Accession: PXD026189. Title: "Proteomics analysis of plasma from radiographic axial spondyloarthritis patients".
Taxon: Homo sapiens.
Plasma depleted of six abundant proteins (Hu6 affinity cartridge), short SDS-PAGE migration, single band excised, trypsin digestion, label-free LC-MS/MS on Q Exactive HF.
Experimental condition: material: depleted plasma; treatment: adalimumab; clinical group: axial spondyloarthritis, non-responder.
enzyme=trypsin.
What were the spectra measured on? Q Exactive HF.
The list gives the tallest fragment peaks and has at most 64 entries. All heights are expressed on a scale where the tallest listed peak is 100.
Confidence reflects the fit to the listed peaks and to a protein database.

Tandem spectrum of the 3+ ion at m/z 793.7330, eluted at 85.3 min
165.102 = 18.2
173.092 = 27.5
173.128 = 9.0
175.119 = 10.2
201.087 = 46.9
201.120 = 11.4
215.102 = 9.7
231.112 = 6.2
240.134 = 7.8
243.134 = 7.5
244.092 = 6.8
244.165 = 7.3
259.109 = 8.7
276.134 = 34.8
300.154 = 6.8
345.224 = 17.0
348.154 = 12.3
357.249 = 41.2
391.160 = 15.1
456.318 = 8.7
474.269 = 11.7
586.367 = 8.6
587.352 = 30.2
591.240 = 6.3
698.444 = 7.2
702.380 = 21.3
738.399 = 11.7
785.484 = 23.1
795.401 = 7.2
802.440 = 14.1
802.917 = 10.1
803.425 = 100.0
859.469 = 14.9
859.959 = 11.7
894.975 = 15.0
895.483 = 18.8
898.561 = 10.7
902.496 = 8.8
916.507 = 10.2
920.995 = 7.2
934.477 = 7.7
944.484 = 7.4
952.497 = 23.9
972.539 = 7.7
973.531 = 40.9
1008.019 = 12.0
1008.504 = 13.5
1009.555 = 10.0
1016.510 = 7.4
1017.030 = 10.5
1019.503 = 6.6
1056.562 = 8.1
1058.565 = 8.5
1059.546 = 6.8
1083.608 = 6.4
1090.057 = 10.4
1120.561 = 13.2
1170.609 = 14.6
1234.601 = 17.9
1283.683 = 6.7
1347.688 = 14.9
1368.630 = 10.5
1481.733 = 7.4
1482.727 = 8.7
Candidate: AEFQDALEKLNM(ox)GITDLQ(deam)GLR 0.99
Calculated mass: 2378.1788 Da | Error: -0.7 ppm | Matched intensity: 63% | Precursor neutral mass: 2378.177 Da | Order not fixed by the main ion series: A1-E2, G19-L20
Peak annotations:
173.092  a2
175.119  y1
201.087  b2
243.134  LE internal
244.092  QD internal
276.134  FQ internal
300.154  DAL internal
345.224  y3
348.154  b3
391.160  FQD internal
474.269  y4
587.352  y5
591.240  b5
702.380  y6
738.399  y13++
802.917  y14++
803.425  y7
859.469  y15++
894.975  y16++
895.483  y16++ M+1
916.507  y8
952.497  y17++
973.531  y9
1008.019  y18-NH3++
1016.510  y18++
1056.562  y10-CH4SO
1090.057  y19++
1120.561  y10
1170.609  y11-CH4SO
1234.601  y11
1347.688  y12